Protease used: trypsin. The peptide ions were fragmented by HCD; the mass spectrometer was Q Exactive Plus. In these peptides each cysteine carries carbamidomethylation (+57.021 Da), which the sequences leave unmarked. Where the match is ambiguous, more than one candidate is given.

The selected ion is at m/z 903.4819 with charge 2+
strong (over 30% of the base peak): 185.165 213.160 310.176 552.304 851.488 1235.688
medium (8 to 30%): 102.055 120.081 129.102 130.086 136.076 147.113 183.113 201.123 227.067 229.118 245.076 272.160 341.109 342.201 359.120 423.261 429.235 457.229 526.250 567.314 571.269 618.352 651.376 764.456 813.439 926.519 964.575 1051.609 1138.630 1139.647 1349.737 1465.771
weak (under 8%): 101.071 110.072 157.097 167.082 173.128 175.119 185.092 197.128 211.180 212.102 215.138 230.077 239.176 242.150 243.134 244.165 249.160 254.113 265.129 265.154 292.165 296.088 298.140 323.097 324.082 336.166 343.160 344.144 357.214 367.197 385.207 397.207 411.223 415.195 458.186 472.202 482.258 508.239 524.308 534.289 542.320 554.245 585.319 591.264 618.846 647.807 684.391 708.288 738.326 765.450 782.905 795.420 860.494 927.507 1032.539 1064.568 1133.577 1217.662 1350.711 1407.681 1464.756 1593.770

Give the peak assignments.
ion	m/z
y1 +K	147.113
y2 +Y	310.176
y3 +I	423.261
y4 +E	552.304
y5 +V	651.376
y6 +L	764.456
y7 +S	851.488
y8 +L	964.575
y9 +S	1051.609
y10 +S	1138.630
y11 +P	1235.688
y11^2	618.352
y12 +N	1349.737
y13 +D	1464.756
b2 +LV	213.160
b3 +E	342.201
b4 +D	457.229
b5 +N	571.269
y1-H2O	129.102
y1-NH3	130.086
y2-H2O	292.165
y4-H2O	534.289
y11-H2O	1217.662
b5-NH3	554.245
b7-NH3	738.326
a2	185.165
a4	429.235
internal PS-CO	157.097
internal PS-H2O	167.082
internal SL-CO	173.128
internal SL-H2O	183.113
internal PS	185.092
internal SL	201.123
internal NP	212.102
internal EI-CO	215.138
internal ED-H2O	227.067
internal VE	229.118
internal DN	230.077
internal EI	243.134
internal ED	245.076
internal EDN-H2O	341.109
internal VED	344.144
internal EDN	359.120
internal PSSL	385.207
internal VEDN	458.186
imm(E)	102.055
imm(Y)	136.076
y13 M+1	1465.771

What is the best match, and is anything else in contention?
{"LVEDNPSSLSLVEIYK": 0.99}

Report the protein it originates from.
Transformation/transcription domain-associated protein (TRRAP, Q9Y4A5), residues 3583 to 3598.

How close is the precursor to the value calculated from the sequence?
Expected m/z 903.4802; deviation +1.9 ppm.

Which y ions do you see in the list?
y1, y2, y3, y4, y5, y6, y7, y8, y9, y10, y11, y12 and y13.

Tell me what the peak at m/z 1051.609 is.
That peak, m/z 1051.609, is y9: the last 9 residues (SLSLVEIYK), charge 1+.